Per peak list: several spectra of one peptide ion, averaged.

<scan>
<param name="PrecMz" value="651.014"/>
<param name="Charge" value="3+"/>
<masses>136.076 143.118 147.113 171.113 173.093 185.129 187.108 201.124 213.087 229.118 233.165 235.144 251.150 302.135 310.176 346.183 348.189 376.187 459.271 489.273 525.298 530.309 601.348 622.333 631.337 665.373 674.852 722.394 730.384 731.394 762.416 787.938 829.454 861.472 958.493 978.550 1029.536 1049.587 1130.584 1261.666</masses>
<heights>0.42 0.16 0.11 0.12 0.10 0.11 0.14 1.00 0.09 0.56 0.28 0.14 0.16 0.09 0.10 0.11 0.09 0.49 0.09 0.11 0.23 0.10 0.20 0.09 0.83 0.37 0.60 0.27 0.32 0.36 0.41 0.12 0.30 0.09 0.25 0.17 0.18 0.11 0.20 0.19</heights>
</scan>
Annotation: 147.113 y1 +K | 665.373 y6 | 229.118 b2 +DI | 376.187 b3 +F | 489.273 b4 +L | 1029.536 b10 | 201.124 a2 | 348.189 a3
Hits:
  DIFLLSPDAGAK[Carboxymethyl]PGHQVK, probable, 90%
Modified residues: carboxymethylation on K12; Order not fixed by the main ion series: D1-I2, L5-G10, A11-K12, P13-V17

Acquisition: In terms of species, the sample is from Escherichia coli. How were the ions fragmented? By HCD.